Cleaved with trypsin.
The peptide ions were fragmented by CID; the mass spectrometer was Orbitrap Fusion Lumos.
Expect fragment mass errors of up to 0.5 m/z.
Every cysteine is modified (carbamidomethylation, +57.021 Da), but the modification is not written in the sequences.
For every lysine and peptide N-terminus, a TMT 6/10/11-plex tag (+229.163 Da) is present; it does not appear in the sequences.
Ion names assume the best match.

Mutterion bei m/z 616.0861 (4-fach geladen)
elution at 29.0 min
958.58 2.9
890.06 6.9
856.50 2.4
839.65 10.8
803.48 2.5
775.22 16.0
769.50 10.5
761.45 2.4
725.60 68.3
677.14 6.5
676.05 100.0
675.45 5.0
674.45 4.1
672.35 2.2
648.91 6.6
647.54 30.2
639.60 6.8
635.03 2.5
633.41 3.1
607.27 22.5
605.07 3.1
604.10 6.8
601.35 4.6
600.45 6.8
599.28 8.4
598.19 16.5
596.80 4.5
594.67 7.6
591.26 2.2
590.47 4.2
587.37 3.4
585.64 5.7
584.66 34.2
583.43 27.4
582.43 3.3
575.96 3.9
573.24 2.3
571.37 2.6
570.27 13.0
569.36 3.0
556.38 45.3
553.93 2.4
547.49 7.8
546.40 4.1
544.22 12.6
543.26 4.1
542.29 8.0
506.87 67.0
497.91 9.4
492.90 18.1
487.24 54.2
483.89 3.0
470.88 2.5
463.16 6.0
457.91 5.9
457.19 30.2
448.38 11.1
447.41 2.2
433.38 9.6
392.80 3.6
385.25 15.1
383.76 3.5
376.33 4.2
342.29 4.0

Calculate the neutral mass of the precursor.
In daltons, 2460.315, from (m/z − 1.00728) × 4.

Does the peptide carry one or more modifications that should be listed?
No, none to report.

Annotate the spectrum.
y1 +K	376.33
y2 +G	433.38
y3 +I	546.40
y4 +Q	674.45
y5 +E	803.48
y8²⁺ +PQH	583.43
y10²⁺ +GA	647.54
y11²⁺ +G	676.05
y12²⁺ +V	725.60
y13²⁺ +V	775.22
y14²⁺ +E	839.65
y15²⁺ +T	890.06
b3 +SQH	582.43
b6²⁺ +TTE	457.19
b7²⁺ +V	506.87
b8²⁺ +V	556.38
b9²⁺ +G	584.66

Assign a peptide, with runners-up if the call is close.
SQHTTEVVGGAPQHEQIGK
Match confidence: 99%

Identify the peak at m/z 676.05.
Peak m/z 676.05 -> y11²⁺: the last 11 residues (GGAPQHEQIGK), charge 2+.

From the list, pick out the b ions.
b3, b6, b7, b8 and b9.

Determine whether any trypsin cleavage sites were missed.
Missed cleavages: none.